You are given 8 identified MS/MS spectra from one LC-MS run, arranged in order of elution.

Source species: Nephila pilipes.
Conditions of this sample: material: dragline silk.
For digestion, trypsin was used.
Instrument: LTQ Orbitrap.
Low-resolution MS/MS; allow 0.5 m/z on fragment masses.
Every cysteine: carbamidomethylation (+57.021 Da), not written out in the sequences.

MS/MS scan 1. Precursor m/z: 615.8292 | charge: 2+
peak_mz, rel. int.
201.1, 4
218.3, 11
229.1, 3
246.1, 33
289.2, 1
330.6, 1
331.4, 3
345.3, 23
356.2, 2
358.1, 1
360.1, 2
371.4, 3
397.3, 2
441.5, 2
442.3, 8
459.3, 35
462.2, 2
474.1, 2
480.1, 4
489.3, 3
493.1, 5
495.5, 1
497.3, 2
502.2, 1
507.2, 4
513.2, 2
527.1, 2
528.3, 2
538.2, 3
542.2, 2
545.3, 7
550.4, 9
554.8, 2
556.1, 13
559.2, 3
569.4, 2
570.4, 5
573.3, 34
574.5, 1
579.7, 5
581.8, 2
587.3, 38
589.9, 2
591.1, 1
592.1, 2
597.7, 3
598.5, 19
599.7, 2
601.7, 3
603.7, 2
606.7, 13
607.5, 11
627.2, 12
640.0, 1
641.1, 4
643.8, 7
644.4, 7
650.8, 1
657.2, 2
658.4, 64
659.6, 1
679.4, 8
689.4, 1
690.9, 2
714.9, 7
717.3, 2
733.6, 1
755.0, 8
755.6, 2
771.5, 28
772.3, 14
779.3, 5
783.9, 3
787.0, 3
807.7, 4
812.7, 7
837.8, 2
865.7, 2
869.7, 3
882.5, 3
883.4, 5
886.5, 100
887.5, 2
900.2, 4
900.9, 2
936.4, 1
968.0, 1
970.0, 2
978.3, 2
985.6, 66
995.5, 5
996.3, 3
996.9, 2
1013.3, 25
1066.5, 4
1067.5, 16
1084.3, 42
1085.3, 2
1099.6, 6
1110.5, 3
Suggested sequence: MNVDLAQQLAK, 99%
PTMs: none
Monoisotopic mass: 1229.6438 Da
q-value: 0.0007
Assigned peaks:
  201.1 y_2-NH3
  218.3 y_2
  229.1 b_2-NH3
  246.1 b_2
  345.3 b_3
  442.3 b_4-H2O or y_4-NH3
  459.3 y_4
  550.4 y_10²⁺
  556.1 b_5-NH3
  570.4 y_5-NH3
  573.3 b_5
  587.3 y_5
  606.7 prec-H2O²⁺
  627.2 b_6-NH3
  644.4 b_6
  658.4 y_6
  659.6 y_6 isotope
  771.5 y_7
  882.5 b_8-H2O
  883.4 b_8-NH3
  886.5 y_8
  887.5 y_8 isotope
  985.6 y_9
  995.5 b_9-H2O
  1013.3 b_9
  1066.5 b_10-H2O
  1067.5 b_10-NH3
  1084.3 b_10
  1085.3 b_10 isotope
  1099.6 y_10

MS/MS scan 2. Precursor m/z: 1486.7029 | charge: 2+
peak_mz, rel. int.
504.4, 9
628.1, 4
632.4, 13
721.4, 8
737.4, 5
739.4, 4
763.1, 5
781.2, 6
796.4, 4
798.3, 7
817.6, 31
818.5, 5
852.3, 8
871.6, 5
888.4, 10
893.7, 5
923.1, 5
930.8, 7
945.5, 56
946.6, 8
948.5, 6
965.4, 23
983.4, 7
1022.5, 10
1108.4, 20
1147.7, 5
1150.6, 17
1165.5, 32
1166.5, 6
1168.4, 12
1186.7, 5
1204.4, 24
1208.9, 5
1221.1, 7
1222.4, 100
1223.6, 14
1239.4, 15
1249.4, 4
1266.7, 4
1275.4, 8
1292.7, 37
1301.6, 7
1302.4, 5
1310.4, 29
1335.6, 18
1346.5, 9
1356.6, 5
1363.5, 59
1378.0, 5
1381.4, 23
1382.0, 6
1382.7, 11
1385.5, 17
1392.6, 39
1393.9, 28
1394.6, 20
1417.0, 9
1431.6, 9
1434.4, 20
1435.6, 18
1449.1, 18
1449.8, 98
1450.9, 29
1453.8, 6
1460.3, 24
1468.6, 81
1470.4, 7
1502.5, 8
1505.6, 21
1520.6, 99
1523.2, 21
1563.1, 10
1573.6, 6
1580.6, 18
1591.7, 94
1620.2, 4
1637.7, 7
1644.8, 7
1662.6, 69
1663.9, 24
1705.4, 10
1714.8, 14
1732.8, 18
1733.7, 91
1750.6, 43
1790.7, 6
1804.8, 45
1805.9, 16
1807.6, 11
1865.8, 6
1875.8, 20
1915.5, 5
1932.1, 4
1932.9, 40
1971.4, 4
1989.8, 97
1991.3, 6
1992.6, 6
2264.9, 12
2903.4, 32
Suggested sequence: GQGQQEQGGLGGAAAAAAGGLGGYGAGQQGSGQR, 99%
PTMs: none
Monoisotopic mass: 2971.3881 Da
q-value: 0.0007
Assigned peaks:
  504.4 y_5
  628.1 b_6
  632.4 y_6
  739.4 b_7-NH3
  817.6 y_8
  818.5 y_8 isotope
  852.3 b_9-H2O
  888.4 y_9
  945.5 y_10
  946.6 y_10 isotope
  965.4 b_10-H2O
  983.4 b_10
  1022.5 b_11-H2O
  1108.4 y_11
  1150.6 b_13-H2O
  1165.5 y_12
  1166.5 y_12 isotope
  1168.4 b_13
  1204.4 y_13-H2O
  1222.4 y_13
  1223.6 y_13 isotope
  1239.4 b_14
  1292.7 y_30-H2O²⁺ or b_15-H2O
  1301.6 y_30²⁺
  1310.4 b_15
  1335.6 y_14
  1356.6 y_31-H2O²⁺
  1363.5 b_16-H2O
  1381.4 b_16
  1392.6 y_15
  1393.9 y_32²⁺
  1431.6 y_16-H2O
  1434.4 b_17-H2O
  1449.1 y_33-H2O²⁺
  1449.8 y_16
  1450.9 y_16 isotope
  1502.5 y_17-H2O
  1505.6 b_18-H2O
  1520.6 y_17
  1573.6 y_18-H2O
  1580.6 b_19
  1591.7 y_18
  1637.7 b_20
  1644.8 y_19-H2O
  1662.6 y_19
  1732.8 b_21-H2O
  1733.7 y_20
  1750.6 b_21
  1790.7 b_22-NH3
  1804.8 y_21
  1805.9 y_21 isotope
  1807.6 b_22
  1875.8 y_22
  1932.9 y_23
  1989.8 y_24

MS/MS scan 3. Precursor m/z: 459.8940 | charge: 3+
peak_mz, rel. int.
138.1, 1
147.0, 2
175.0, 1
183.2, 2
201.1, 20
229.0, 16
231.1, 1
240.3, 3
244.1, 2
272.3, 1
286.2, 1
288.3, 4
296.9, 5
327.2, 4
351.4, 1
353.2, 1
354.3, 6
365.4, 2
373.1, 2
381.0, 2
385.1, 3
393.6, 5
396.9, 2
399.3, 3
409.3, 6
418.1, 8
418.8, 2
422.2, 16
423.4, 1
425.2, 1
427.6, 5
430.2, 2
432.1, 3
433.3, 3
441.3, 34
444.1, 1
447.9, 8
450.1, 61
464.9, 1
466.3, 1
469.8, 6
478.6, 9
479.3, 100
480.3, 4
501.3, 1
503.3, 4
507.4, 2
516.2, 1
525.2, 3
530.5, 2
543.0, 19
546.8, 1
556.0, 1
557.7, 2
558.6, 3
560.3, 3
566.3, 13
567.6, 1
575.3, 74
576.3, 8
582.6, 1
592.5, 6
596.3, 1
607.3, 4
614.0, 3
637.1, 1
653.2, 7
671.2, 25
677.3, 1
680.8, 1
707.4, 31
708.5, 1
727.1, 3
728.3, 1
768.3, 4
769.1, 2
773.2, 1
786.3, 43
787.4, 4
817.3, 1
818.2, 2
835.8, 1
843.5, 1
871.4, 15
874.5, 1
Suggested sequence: DLGSGLQDLGGSMK, 99%
PTMs: none
Monoisotopic mass: 1376.6606 Da
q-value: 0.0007
Protein: Spider silk-constituting element SpiCE-NMa1 (SpiCE-NMa1, A0A8X6R2I0)
Assigned peaks:
  147.0 y_1
  201.1 a_2
  229.0 b_2
  354.3 y_7²⁺
  393.6 b_8²⁺
  418.1 y_8²⁺
  422.2 y_4
  430.2 b_5
  441.3 b_9-H2O²⁺
  450.1 b_9²⁺
  478.6 b_10²⁺
  479.3 y_5
  480.3 y_5 isotope
  503.3 y_10²⁺
  507.4 b_11²⁺
  525.2 b_6-H2O
  543.0 b_6
  566.3 y_12-H2O²⁺
  575.3 y_12²⁺
  671.2 b_7
  707.4 y_7
  708.5 y_7 isotope
  768.3 b_8-H2O
  786.3 b_8
  787.4 b_8 isotope

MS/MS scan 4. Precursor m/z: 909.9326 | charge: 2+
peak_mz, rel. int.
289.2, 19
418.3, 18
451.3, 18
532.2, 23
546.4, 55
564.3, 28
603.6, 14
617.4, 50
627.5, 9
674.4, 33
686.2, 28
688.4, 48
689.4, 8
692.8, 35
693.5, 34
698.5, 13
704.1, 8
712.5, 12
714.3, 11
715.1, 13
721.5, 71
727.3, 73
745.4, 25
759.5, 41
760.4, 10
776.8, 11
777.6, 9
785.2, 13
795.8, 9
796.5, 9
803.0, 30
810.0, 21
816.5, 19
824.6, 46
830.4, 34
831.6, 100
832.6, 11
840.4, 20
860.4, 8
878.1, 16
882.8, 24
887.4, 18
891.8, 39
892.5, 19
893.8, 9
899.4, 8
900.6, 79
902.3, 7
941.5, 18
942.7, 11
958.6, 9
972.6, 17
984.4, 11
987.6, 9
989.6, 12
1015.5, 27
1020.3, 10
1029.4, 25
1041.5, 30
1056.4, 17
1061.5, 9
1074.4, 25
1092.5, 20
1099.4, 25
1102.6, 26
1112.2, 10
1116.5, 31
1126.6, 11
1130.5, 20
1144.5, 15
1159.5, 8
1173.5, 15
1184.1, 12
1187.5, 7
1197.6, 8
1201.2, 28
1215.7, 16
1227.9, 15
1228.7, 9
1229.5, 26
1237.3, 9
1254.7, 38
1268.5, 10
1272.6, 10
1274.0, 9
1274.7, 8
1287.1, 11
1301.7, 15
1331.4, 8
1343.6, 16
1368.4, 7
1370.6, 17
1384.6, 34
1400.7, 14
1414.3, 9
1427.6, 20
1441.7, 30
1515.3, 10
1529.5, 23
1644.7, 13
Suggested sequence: SLFQDEGTTLYLM[+15.9949]ER, 99%
PTMs: oxidation on M13
Monoisotopic mass: 1817.8506 Da
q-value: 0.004
Protein: Pyriform spidroin 1A variant 1 (PySp1A1, A0A8X6UPQ1)
Assigned peaks:
  451.3 y_3
  564.3 y_4
  727.3 y_5
  810.0 y_13²⁺
  840.4 y_6
  860.4 b_8-H2O
  900.6 prec-H2O²⁺
  941.5 y_7
  1092.5 b_10
  1099.4 y_9
  1228.7 y_10
  1343.6 y_11
  1368.4 b_12
  1644.7 b_14

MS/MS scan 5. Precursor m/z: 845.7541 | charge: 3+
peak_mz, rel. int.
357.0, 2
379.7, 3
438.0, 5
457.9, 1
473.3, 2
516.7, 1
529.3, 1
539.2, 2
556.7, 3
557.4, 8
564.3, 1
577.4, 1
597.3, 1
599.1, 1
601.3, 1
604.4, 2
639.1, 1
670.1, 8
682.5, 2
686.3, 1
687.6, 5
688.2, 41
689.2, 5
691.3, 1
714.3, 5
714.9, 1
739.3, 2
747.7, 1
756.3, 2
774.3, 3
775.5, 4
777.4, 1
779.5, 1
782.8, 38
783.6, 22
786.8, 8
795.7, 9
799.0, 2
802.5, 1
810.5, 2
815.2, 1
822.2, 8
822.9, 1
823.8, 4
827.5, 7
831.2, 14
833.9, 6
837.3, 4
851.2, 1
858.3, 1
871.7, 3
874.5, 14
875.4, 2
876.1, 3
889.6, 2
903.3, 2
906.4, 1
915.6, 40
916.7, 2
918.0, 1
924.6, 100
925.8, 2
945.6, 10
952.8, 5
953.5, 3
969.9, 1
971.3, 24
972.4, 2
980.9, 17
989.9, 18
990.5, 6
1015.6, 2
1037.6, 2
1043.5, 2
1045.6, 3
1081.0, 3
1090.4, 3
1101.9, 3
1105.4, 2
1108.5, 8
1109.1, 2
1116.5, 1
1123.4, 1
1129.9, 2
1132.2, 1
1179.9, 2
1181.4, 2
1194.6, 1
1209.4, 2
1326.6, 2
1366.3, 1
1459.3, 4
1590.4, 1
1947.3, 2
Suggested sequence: VADASIMPSVPSGNTYAPTVMIGEK, 99%
PTMs: none
Monoisotopic mass: 2534.2397 Da
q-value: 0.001
Protein: Glucose dehydrogenase (Gld, A0A8X6QQY3)
Assigned peaks:
  438.0 y_8²⁺
  539.2 b_6-H2O
  557.4 b_6
  688.2 b_7
  689.2 b_7 isotope
  714.3 b_15²⁺
  782.8 y_15²⁺
  786.8 b_16-H2O²⁺
  795.7 b_16²⁺
  822.2 b_17-H2O²⁺
  831.2 b_17²⁺
  874.5 y_8
  875.4 y_8 isotope
  876.1 y_17²⁺
  915.6 y_18-H2O²⁺
  924.6 y_18²⁺
  945.6 y_9
  953.5 b_10-H2O
  971.3 b_10
  972.4 b_10 isotope
  980.9 y_19-H2O²⁺
  989.9 y_19²⁺
  1037.6 y_20-H2O²⁺
  1045.6 b_21²⁺
  1081.0 y_21-H2O²⁺
  1101.9 b_22²⁺
  1108.5 y_10

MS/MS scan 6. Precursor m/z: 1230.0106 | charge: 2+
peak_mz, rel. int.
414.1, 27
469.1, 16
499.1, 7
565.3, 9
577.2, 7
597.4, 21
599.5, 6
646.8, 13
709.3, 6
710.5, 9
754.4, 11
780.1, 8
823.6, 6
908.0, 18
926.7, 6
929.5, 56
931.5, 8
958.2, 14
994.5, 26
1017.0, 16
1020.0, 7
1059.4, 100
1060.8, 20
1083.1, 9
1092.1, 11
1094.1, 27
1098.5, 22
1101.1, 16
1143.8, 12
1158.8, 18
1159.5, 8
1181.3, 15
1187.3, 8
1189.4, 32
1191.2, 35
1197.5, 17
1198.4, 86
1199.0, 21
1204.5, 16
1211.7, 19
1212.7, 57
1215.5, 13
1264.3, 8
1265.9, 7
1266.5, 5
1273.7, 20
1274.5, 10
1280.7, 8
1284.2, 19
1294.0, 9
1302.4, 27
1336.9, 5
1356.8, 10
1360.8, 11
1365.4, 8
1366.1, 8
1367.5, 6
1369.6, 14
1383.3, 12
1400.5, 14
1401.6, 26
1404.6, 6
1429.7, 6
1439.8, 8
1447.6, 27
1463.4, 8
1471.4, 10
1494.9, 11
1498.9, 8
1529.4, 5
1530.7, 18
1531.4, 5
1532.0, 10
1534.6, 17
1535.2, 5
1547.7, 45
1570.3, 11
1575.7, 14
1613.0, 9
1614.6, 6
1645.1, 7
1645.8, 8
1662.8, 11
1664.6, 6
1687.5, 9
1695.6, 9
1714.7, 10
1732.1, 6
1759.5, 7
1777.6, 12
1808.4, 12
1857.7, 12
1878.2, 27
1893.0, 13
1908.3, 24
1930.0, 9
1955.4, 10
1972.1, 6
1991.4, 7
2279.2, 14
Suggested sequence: TNGFM[+15.9949]DDQSSSDVSDFLQFM[+15.9949]R, 99%
PTMs: oxidation on M5 and oxidation on M20
Monoisotopic mass: 2458.0053 Da
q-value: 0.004
Protein: Uncharacterized protein (NPIL_72661, A0A8X6MMH5)
Assigned peaks:
  469.1 y_3
  597.4 y_4
  710.5 y_5
  994.5 b_9-H2O
  1059.4 y_8
  1094.1 y_18²⁺
  1158.8 y_9
  1273.7 y_10
  1360.8 y_11
  1400.5 b_13
  1429.7 y_12-H2O
  1447.6 y_12
  1534.6 y_13
  1645.8 y_14-NH3
  1662.8 y_14
  1777.6 y_15
  1893.0 y_16

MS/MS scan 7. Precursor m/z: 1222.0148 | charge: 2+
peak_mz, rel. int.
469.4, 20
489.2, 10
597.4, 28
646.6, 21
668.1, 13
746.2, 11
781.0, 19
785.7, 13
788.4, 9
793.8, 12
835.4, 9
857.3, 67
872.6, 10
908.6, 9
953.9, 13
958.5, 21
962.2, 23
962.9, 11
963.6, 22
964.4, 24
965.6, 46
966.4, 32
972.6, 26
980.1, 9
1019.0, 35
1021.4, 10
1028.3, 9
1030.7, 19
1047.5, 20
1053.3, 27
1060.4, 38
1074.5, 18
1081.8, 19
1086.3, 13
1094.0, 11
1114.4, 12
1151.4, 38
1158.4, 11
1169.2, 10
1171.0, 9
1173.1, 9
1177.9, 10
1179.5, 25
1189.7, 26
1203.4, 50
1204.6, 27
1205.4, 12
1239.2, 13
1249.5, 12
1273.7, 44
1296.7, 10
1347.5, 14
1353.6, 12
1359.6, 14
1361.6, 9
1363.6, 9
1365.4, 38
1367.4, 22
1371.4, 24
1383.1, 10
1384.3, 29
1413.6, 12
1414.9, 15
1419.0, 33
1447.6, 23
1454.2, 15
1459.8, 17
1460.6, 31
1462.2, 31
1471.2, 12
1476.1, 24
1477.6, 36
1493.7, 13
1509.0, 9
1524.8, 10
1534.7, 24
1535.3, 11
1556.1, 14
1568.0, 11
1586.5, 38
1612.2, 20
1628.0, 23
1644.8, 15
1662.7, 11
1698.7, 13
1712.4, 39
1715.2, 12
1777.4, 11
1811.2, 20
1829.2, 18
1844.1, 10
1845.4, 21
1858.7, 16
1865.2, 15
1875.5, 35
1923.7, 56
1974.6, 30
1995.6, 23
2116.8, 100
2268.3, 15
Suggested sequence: TNGFMDDQSSSDVSDFLQFM[+15.9949]R, 99%
PTMs: oxidation on M20
Monoisotopic mass: 2442.0104 Da
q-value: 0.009
Protein: Uncharacterized protein (NPIL_72661, A0A8X6MMH5)
Assigned peaks:
  597.4 y_4
  781.0 b_7
  857.3 y_6
  972.6 y_7
  1114.4 y_19²⁺
  1158.4 y_9
  1273.7 y_10
  1367.4 b_13-NH3
  1384.3 b_13
  1447.6 y_12
  1534.7 y_13
  1586.5 b_15
  1662.7 y_14
  1974.6 b_18

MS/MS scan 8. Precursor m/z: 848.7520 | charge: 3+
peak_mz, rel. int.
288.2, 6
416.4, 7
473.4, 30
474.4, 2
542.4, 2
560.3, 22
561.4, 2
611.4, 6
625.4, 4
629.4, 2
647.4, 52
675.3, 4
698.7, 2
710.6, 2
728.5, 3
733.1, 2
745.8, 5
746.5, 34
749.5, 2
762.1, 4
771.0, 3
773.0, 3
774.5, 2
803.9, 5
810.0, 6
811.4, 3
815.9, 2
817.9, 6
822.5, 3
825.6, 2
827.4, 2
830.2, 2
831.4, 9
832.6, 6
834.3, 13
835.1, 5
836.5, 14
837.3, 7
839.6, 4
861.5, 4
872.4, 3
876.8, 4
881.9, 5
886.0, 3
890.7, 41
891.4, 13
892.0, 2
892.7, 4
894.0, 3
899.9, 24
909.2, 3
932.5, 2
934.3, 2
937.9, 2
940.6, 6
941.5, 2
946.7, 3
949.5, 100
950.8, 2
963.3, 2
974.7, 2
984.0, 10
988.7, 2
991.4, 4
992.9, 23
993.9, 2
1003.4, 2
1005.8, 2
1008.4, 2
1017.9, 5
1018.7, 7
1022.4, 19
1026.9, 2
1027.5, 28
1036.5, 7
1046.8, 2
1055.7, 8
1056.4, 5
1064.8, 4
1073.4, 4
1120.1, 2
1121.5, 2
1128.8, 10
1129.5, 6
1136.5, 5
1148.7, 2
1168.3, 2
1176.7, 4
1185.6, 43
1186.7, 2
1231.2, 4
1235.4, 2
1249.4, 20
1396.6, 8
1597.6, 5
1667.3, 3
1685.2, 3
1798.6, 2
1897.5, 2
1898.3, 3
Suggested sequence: GGLGNM[+15.9949]ESFINIFSDSLVSSGQIR, 99%
PTMs: oxidation on M6
Monoisotopic mass: 2543.2326 Da
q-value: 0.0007
Protein: Major ampullate spidroin 3B variant 1 (MaSp3B1, A0A8X6QY90)
Assigned peaks:
  288.2 y_2
  416.4 y_3
  473.4 y_4
  474.4 y_4 isotope
  560.3 y_5
  561.4 y_5 isotope
  625.4 b_12²⁺
  647.4 y_6
  675.3 b_7
  728.5 y_7-H2O
  746.5 y_7
  762.1 y_14²⁺
  834.3 b_16-H2O²⁺
  890.7 b_17-H2O²⁺
  892.0 y_16²⁺
  899.9 b_17²⁺
  946.7 y_9
  949.5 b_18²⁺
  984.0 b_19-H2O²⁺
  992.9 b_19²⁺
  1022.4 b_10
  1027.5 b_20-H2O²⁺
  1036.5 b_20²⁺
  1128.8 b_22²⁺
  1136.5 b_11
  1148.7 y_11
  1185.6 b_23²⁺
  1249.4 b_12
  1396.6 b_13